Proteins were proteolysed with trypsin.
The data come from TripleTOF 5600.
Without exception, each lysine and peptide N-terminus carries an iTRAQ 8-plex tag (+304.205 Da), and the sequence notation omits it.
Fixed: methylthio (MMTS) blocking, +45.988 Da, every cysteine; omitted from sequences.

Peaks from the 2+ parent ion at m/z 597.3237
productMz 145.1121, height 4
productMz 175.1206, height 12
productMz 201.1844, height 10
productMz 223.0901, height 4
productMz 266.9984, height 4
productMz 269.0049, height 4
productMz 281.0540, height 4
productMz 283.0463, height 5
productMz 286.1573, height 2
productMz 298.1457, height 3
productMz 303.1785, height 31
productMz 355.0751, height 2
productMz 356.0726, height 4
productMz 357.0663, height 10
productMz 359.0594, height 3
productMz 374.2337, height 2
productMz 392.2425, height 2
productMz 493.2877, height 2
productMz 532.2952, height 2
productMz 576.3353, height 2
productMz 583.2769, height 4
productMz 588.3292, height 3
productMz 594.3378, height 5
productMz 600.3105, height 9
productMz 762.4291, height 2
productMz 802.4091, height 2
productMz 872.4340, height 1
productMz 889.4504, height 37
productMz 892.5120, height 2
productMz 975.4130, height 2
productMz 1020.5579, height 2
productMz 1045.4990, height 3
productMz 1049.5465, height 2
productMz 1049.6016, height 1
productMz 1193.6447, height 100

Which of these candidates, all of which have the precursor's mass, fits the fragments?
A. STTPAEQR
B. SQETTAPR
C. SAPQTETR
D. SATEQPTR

Candidate A: STTPAEQR.

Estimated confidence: very high, 99%
Ions assigned: y1 (175.12), y2 (303.18), y5 (600.31), y7 (802.41), b1 (392.24), b2 (493.29), b3 (594.34), b5 (762.43), y5-NH3 (583.28), b3-H2O (576.34), precursor-H2O 2+ (588.33), precursor (1193.64)